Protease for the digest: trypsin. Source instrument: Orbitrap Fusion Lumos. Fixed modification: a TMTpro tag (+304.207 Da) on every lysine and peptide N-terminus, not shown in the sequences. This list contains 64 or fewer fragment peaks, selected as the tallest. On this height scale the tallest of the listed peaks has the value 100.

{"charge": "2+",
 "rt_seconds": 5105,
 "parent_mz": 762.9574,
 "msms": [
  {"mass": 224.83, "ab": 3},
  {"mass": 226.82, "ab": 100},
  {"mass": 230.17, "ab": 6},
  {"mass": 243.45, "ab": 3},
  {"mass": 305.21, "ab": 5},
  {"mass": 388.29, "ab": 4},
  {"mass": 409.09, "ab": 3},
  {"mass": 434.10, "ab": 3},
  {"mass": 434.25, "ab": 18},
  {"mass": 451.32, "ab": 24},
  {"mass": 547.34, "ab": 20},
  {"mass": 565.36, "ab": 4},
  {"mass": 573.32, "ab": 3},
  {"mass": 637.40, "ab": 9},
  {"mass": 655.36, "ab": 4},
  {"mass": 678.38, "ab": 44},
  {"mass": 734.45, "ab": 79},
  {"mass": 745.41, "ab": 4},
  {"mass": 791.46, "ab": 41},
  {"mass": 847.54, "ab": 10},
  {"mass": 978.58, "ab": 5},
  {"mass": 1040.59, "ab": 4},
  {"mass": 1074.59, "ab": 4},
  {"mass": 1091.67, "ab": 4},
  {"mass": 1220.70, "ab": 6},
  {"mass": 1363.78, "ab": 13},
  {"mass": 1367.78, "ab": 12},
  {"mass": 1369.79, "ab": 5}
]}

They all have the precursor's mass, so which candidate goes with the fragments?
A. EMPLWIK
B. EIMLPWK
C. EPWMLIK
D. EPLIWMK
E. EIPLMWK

Option B.

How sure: firm, 99%
Ion assignments: [(305.21, "intact tag"), (434.25, "b1"), (451.32, "y1"), (547.34, "b2"), (637.40, "y2"), (678.38, "b3"), (734.45, "y3"), (791.46, "b4"), (847.54, "y4"), (978.58, "y5"), (1074.59, "b6"), (1091.67, "y6")]